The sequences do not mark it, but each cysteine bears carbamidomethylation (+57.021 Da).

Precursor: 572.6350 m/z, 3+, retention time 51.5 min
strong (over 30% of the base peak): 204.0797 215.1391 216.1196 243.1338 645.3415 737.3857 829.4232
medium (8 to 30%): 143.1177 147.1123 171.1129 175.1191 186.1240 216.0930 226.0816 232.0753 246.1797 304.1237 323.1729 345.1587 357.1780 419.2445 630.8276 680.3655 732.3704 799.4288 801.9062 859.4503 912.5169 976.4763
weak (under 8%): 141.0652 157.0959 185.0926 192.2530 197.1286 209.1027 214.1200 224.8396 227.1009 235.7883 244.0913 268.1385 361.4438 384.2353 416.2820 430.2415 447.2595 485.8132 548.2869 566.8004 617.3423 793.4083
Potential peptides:
1. LENVQRFPSPEMIR (99%)
PTMs: none
Calculated monoisotopic mass: 1714.8825 Da
Precursor mass error: +0.4 ppm
Explained intensity: 58%
Backbone bonds with an ion: 11 of 13
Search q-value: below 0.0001
Source protein: Secretogranin-2 (SCG2, P20616)
Observed mass: 1714.883 Da
Peak identities: a2 = 215.1391 | b2 = 243.1338 | y12 2+ = 737.3857 | y5 = 645.3415 | y7 = 829.4232 | y13 2+ = 801.9062 | y1 = 175.1191 | b3 = 357.1780 | y3 = 419.2445 | internal-NV-CO = 186.1240 | y6 = 732.3704 | y10 2+ = 630.8276 | internal-EN-H2O = 226.0816 | y5 2+ = 323.1729 | y11 2+ = 680.3655 | internal-PS = 185.0926 | internal-PS-CO = 157.0959 | y4 = 548.2869 | y9 2+ = 566.8004 | internal-EN = 244.0913 | internal-VQR = 384.2353 | internal-PE = 227.1009 | internal-NV = 214.1200

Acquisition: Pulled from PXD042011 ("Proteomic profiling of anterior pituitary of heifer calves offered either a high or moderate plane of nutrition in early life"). The sample material stems from Bos taurus. Experimental condition: material: anterior pituitary; time: 21 weeks of age. Proteins were proteolysed with trypsin. Fragmentation: HCD; instrument: Q Exactive HF.